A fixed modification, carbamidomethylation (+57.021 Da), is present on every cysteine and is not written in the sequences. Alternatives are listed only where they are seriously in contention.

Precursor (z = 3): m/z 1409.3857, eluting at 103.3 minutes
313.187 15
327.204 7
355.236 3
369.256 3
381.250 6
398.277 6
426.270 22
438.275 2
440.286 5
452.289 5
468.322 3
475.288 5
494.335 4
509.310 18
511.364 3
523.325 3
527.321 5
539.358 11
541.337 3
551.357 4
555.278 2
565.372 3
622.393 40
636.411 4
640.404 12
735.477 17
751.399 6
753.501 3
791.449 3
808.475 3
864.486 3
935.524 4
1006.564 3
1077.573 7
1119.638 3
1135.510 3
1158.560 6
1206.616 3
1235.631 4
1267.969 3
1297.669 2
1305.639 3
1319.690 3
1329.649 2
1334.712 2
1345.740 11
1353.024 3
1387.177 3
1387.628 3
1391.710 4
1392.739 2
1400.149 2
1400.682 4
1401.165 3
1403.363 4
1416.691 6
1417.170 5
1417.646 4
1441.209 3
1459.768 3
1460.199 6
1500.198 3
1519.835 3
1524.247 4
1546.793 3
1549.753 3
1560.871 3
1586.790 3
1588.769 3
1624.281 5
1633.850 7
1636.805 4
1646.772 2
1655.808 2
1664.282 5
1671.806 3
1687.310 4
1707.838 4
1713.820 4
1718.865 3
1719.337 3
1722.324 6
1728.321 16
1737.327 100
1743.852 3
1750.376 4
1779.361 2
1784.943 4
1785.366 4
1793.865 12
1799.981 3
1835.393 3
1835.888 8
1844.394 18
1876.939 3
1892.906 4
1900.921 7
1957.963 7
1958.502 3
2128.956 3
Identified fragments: 1737.327 -> y31^2+, 622.393 -> b7-H2O, 426.270 -> b5, 1844.394 -> y33^2+, 735.477 -> b8-H2O, 1728.321 -> y31-H2O^2+, 313.187 -> b4, 1793.865 -> y32^2+, 640.404 -> b7, 539.358 -> b6, 1345.740 -> y12, 1835.888 -> y33-NH3^2+, 1900.921 -> y34^2+, 1633.850 -> y15, 751.399 -> y6, 1416.691 -> y25^2+, 1460.199 -> y26^2+, 398.277 -> a5, 475.288 -> y4, 1624.281 -> y29^2+, 935.524 -> y8, 1524.247 -> y27^2+, 1403.363 -> precursor-H2O^3+, 1785.366 -> y32-NH3^2+, 1441.209 -> b27^2+, 355.236 -> internal VAAL, 1588.769 -> y28^2+, 1006.564 -> y9, 511.364 -> a6, 1546.793 -> y14, 1459.768 -> y13, 1119.638 -> y10, 864.486 -> y7, 1835.393 -> y33-H2O^2+, 753.501 -> b8, 555.278 -> internal PEAEK
What it could be:
1. AVAALLTIPEAEKSPLMSEFQSQISSNPELAAIFESIQK with a potassium ion in place of a proton (+37.956 Da); the site is not settled - 90%
Taxon: Homo sapiens | Observed mass: 4225.135 Da

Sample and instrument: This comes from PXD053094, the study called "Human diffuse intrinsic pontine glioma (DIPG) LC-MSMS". Sample species: Homo sapiens. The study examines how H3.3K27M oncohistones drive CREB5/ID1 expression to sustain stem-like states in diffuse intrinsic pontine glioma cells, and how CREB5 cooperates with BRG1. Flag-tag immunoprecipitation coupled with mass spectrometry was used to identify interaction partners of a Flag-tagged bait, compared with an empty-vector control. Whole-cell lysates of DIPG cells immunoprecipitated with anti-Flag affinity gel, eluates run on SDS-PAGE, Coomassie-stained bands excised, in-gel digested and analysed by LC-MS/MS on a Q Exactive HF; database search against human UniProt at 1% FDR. Sample conditions: material: anti-Flag immunoprecipitate from whole-cell lysate; extract: Flag affinity pull-down, SDS-PAGE gel bands. Digestion: trypsin. The mass spectrometer used was Q Exactive HF, with HCD as the fragmentation method.